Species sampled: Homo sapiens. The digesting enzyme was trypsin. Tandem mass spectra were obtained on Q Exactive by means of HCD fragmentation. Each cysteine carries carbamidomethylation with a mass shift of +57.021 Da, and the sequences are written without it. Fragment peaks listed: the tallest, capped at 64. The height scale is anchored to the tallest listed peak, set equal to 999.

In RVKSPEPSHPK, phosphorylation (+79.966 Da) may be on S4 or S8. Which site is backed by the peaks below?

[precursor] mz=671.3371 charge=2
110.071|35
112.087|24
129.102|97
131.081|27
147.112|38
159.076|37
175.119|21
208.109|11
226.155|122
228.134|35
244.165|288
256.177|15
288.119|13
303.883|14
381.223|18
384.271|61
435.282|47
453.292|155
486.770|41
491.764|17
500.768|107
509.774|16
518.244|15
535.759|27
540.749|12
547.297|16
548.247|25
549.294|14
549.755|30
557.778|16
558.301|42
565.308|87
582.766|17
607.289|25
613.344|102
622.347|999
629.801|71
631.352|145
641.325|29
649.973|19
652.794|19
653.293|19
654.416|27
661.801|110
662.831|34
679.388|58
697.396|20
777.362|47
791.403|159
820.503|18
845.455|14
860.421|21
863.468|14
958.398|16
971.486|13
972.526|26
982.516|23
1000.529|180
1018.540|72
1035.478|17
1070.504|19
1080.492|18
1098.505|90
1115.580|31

Ion evidence (y5 at 565.308, b6 at 777.362 and y7 at 791.403) fits S4, not S8. The site is S4: RVKS[+79.9663]PEPSHPK.

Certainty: confident, 99%
Interpreted peaks: 147.112 = y1; 244.165 = y2; 381.223 = y3; 565.308 = y5; 791.403 = y7; 958.398 = y8; 256.177 = b2; 384.271 = b3; 777.362 = b6; 1098.505 = b9; 549.755 = b9++; 129.102 = y1-H2O; 226.155 = y2-H2O; 547.297 = y5-H2O; 860.421 = y8-H3PO4; 453.292 = b4-H3PO4; 679.388 = b6-H3PO4; 863.468 = b8-H3PO4; 1000.529 = b9-H3PO4; 1080.492 = b9-H2O; 500.768 = b9-H3PO4++; 540.749 = b9-H2O++; 549.294 = b10-H3PO4++; 1070.504 = a9; 622.347 = p-H3PO4++; 548.247 = internal PEPSH; 110.071 = imm H; 112.087 = imm R-NH3